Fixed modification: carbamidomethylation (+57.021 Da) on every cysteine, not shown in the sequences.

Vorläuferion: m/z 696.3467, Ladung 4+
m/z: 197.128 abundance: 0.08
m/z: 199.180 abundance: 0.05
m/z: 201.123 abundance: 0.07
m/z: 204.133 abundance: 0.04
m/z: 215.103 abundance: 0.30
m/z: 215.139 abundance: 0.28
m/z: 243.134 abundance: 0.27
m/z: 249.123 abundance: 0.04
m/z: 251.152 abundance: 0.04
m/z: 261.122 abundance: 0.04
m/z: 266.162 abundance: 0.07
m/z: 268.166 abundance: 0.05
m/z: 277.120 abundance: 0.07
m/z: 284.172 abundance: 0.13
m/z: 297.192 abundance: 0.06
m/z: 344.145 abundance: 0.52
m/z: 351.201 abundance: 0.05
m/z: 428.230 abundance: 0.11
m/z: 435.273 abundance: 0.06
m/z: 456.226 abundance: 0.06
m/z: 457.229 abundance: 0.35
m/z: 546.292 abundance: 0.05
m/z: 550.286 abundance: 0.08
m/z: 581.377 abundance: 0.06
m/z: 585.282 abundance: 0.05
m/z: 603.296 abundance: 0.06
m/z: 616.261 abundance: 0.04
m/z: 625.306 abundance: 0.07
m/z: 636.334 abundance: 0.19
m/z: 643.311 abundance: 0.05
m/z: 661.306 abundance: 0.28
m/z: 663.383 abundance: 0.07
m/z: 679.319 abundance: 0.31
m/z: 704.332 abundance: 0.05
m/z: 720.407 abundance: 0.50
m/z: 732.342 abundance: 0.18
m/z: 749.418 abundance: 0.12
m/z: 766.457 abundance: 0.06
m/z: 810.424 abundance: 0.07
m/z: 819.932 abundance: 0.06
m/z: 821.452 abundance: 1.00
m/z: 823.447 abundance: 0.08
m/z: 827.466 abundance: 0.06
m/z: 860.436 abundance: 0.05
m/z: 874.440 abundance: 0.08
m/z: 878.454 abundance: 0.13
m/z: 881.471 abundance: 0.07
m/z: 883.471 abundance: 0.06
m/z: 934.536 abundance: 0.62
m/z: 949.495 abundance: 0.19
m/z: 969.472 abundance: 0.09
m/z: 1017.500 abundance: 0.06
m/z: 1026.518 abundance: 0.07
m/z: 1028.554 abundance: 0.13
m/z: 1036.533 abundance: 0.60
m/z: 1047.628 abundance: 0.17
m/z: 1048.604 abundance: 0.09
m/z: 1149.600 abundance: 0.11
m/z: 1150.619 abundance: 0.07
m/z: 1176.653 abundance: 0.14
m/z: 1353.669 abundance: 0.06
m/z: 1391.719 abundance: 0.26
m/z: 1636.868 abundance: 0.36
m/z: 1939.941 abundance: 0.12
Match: MGPGLFEIGDEPFNHLFDGQALIHK
P(correct): 90%
Also possible: nothing close
Calculated mass: 2781.3585 Da | Error: -0.3 ppm | Explained intensity: 17% | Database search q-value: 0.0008 | Species: Danio rerio | Measured neutral mass: 2781.358 Da | Residues the ladder does not order: M1-L5, G9-E11, P12-L16, G19-Q20, A21-I23, H24-K25
Fragment matches: 266.16 = y(2)-H2O, 284.17 = y(2), 428.23 = a(5), 456.23 = b(5), 546.29 = y(14) 3+, 581.38 = y(5), 585.28 = b(6)-H2O, 603.30 = b(6), 732.34 = b(7), 766.46 = y(7), 810.42 = y(14)-NH3 2+, 874.44 = y(15)-H2O 2+, 881.47 = y(8), 969.47 = y(17) 2+, 1017.50 = y(18)-NH3 2+, 1028.55 = y(9), 1636.87 = y(14)

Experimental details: The sample was sourced from Danio rerio. Recorded for this sample: material: regenerating mandible tissue. The digest was prepared with trypsin. Spectra were acquired on Q Exactive HF. Multiply charged fragments may be listed at their singly charged m/z, since the data were charge-deconvoluted.